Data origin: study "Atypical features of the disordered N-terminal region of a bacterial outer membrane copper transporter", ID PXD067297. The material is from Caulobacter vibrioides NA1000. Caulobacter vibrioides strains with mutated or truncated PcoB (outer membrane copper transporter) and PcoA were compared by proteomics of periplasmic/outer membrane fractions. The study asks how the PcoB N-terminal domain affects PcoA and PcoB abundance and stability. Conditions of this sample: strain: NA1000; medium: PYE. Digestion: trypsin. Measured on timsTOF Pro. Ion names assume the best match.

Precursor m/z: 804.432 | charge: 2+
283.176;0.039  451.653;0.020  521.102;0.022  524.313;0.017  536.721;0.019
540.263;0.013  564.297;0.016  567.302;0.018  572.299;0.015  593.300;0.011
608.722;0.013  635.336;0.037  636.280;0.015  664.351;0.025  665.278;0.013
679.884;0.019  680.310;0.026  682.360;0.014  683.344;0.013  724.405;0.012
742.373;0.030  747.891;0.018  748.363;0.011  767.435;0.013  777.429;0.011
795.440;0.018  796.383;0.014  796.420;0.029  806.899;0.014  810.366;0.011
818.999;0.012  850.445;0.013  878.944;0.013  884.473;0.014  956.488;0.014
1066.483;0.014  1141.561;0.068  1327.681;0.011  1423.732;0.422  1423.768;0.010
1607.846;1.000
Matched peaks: y8+ at 742.373, y10+ +AA at 884.473, y13+ +GEA at 1141.561, y14++ +K at 635.336, y16+ +PG at 1423.732, y17++ +A at 747.891, b6+ at 524.313, b8+ +EA at 724.405, b9+ +A at 795.440, y9-NH3+ at 796.383, b9-H2O+ at 777.429, int PGK at 283.176
Match: LAPGKGEAAAGAPGLGDR [0.90]
Mods: none
Molecular formula: C68H114N22O23
Backbone bonds with an ion: 8 of 17
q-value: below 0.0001
Measured neutral mass: 1606.849 Da